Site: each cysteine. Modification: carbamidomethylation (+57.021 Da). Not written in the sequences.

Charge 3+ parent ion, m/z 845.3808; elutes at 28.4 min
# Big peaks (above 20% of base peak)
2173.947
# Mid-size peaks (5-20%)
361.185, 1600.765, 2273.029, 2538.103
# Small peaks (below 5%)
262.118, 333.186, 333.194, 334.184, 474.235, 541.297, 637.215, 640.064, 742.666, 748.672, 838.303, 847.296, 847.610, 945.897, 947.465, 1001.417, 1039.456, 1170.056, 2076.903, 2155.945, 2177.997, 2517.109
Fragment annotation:
y9+	947.465
y9++	474.235
y20+	2076.903
y21+ +P	2173.947
y22+ +V	2273.029
b3+ +GGF	262.118
b4+ +V	361.185
y19-H2O++	1001.417
y21-H2O+	2155.945
a4+	333.194
Putative IDs:
1. GGFVPGGASLHNCMSDHGPDVASHK (tentative)
Neutral mass: 2533.121 Da

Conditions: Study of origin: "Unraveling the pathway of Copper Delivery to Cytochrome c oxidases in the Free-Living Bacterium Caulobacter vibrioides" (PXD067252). Sample: Caulobacter vibrioides NA1000. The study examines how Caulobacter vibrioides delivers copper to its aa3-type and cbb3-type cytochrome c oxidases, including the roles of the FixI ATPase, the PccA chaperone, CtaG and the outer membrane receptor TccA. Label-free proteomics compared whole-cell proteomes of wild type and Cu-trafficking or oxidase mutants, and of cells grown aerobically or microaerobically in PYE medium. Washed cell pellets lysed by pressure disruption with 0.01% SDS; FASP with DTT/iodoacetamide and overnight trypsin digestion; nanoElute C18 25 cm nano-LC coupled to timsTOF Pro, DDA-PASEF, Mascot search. Sample details: strain: NA1000; material: whole cells. enzyme=trypsin. These spectra were measured on timsTOF Pro.